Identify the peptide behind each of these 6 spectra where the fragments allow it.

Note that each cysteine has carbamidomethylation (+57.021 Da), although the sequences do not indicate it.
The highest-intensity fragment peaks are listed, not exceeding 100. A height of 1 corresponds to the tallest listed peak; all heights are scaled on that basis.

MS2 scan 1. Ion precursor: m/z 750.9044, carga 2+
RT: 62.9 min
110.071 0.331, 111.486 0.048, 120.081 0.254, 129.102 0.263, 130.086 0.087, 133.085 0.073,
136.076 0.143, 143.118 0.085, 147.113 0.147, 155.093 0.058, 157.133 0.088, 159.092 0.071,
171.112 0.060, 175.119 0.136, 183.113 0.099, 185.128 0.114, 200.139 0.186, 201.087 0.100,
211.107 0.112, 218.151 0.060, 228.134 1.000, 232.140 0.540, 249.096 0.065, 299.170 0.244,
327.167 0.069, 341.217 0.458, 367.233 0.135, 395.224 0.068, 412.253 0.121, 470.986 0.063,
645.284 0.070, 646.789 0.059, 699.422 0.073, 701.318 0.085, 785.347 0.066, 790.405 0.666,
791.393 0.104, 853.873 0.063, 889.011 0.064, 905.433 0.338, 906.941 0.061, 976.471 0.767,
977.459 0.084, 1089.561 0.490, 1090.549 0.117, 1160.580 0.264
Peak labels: nothing assigned
Top candidate: unassigned

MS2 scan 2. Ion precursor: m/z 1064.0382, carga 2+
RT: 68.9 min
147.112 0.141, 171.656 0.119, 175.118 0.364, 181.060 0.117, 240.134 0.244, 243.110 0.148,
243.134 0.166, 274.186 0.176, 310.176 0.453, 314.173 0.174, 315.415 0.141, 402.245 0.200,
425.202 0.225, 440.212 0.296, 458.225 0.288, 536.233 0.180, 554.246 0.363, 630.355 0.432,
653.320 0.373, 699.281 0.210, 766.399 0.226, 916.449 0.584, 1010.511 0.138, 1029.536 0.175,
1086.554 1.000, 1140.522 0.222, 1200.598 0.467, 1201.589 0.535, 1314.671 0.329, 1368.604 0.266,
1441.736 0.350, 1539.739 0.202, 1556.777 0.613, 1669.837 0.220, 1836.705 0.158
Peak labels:
175.118 y1
274.186 y2
402.245 y3
630.355 y5
916.449 y8
1029.536 y9
1086.554 y10
1200.598 y11
1441.736 y14
1556.777 y15
1669.837 y16
458.225 b5
1539.739 y15-NH3
240.134 b3-H2O
440.212 b5-H2O
243.134 internal LE
314.173 internal LEA
Top candidate: GSLEALN(deam)GALNGLGNDEVQVR - 0.90 or GSLEALNGALN(deam)GLGNDEVQVR - 0.05
Positional isomers that this scan does not fully resolve.
Theoretical neutral mass: 2126.0604 Da

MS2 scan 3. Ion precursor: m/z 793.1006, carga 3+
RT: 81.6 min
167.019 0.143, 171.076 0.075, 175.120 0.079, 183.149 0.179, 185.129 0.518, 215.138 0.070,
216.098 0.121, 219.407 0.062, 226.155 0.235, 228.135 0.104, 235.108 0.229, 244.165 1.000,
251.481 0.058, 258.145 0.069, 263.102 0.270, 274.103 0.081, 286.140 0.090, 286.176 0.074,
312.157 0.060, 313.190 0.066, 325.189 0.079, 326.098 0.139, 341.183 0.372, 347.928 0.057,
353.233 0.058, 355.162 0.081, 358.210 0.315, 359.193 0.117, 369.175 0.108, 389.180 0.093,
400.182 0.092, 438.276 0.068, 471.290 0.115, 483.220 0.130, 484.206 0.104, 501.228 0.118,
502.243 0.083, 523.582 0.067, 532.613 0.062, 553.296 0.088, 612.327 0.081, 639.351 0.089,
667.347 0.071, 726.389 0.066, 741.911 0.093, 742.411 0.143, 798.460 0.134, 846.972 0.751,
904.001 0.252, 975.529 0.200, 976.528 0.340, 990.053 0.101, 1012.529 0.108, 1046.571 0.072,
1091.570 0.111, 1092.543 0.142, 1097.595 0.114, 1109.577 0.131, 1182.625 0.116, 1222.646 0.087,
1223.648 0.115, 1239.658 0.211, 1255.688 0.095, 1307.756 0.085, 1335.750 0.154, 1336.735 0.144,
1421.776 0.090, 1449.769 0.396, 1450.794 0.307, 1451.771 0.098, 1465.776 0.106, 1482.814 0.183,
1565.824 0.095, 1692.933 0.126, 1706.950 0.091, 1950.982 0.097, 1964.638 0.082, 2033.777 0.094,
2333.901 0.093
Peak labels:
244.165 y2
358.210 y3
471.290 y4
1255.688 y10
1482.814 y13
741.911 y13 2+
798.460 y14 2+
1692.933 y15
846.972 y15 2+
904.001 y16 2+
1046.571 y19 2+
185.129 b2
286.176 b3
226.155 y2-H2O
341.183 y3-NH3
1465.776 y13-NH3
553.296 b6-H2O
667.347 b7-H2O
228.135 internal LGG
274.103 internal TN(deam)G
286.140 internal N(deam)GL
325.189 internal LNP
400.182 internal N(deam)GLN
438.276 internal LNPL
742.411 y13 2+ 13C
Top candidate: ALTN(deam)GLNPLGGIWAREELINPK - 0.90
Theoretical neutral mass: 2376.2801 Da

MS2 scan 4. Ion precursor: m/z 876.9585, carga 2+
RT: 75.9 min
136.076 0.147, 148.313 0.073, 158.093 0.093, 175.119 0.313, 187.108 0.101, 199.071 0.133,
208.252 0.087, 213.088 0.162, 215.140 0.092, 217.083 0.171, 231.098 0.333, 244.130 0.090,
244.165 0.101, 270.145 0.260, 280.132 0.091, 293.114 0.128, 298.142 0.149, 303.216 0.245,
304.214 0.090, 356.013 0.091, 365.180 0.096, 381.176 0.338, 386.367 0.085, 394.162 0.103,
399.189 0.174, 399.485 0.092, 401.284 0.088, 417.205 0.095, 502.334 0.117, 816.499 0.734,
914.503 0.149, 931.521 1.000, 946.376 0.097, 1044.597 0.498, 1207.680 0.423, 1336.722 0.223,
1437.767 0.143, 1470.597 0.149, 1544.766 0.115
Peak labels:
175.119 y1
401.284 y3
502.334 y4
816.499 y7
931.521 y8
1044.597 y9
1207.680 y10
1336.722 y11
1437.767 y12
417.205 b4
158.093 y1-NH3
914.503 y8-NH3
298.142 b3-H2O
399.189 b4-H2O
213.088 internal TE-H2O
215.140 internal IT
231.098 internal TE
293.114 internal EY
394.162 internal TEY
136.076 imm. Y
Top candidate: DSITEYLN(deam)SNITLLR - 0.98
Theoretical neutral mass: 1751.8941 Da

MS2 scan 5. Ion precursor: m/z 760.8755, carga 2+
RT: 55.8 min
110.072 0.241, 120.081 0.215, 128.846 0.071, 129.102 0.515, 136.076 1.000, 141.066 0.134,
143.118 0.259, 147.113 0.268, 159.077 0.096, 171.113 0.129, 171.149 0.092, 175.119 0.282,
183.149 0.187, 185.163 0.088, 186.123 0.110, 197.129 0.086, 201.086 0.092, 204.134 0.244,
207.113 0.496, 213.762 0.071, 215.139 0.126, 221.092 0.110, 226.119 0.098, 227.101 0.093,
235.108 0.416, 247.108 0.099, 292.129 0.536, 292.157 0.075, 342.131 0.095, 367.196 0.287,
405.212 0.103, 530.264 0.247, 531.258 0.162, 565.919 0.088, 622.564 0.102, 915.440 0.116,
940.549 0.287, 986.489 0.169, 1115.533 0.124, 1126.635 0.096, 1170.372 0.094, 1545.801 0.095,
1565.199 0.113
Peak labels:
147.113 y1
204.134 y2
367.196 y3
530.264 y4
986.489 y9
1115.533 y10
235.108 b2
292.129 b3
405.212 b4
129.102 y1-H2O
186.123 y2-H2O
207.113 a2
141.066 internal AS-H2O
143.118 internal GI-CO
159.077 internal AS
171.113 internal GI
201.086 internal EA
221.092 internal YG
136.076 imm. Y
Top candidate: AYGIEAASQVYYGK selected as M+1 - 0.99
Theoretical neutral mass: 1518.7355 Da

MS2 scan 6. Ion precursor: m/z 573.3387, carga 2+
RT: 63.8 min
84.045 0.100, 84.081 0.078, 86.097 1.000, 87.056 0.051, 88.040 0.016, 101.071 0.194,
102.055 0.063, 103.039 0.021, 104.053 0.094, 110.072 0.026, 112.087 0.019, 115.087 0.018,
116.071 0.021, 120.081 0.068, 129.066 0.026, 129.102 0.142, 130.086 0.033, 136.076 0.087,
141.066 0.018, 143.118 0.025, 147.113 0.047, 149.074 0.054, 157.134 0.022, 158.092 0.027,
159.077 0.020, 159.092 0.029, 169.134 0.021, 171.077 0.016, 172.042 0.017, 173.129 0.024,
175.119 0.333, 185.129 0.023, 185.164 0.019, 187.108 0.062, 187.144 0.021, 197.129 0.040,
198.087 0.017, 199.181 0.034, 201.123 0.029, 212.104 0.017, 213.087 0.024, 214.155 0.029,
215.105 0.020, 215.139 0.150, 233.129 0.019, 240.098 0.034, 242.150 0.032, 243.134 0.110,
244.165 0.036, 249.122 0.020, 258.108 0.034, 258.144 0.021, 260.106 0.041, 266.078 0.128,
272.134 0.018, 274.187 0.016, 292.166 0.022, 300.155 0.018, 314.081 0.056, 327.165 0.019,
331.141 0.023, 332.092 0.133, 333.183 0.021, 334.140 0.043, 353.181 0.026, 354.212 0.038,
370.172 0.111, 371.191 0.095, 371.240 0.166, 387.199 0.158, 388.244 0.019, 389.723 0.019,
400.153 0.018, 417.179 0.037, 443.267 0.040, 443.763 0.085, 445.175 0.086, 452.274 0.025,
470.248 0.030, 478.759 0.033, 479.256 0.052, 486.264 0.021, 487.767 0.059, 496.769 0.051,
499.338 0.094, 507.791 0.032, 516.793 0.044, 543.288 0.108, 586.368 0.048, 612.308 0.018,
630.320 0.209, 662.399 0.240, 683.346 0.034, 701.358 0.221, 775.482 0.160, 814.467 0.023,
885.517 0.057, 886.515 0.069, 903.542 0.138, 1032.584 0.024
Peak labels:
175.119 y1
274.187 y2
371.240 y3
499.338 y4
662.399 y5
775.482 y6
388.244 y6 2+
903.542 y7
452.274 y7 2+
1032.584 y8
516.793 y8 2+
243.134 b2
371.191 b3
158.092 y1-NH3
354.212 y3-NH3
886.515 y7-NH3
443.763 y7-NH3 2+
507.791 y8-H2O 2+
353.181 b3-H2O
215.139 a2
169.134 internal PV-CO
197.129 internal PV
214.155 internal QL-CO
240.098 internal EQ-H2O
242.150 internal QL
258.108 internal EQ
292.166 internal YK
84.045 imm. E-H2O
84.081 imm. K-NH3
86.097 imm. L/I
101.071 imm. Q
102.055 imm. E
112.087 imm. R-NH3
136.076 imm. Y
Top candidate: LEQLYKPVR - 0.99
Theoretical neutral mass: 1144.6604 Da; Cleavage: one end was not made by the enzyme

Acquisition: Cleavage enzyme: trypsin. Acquisition: HCD on Q Exactive.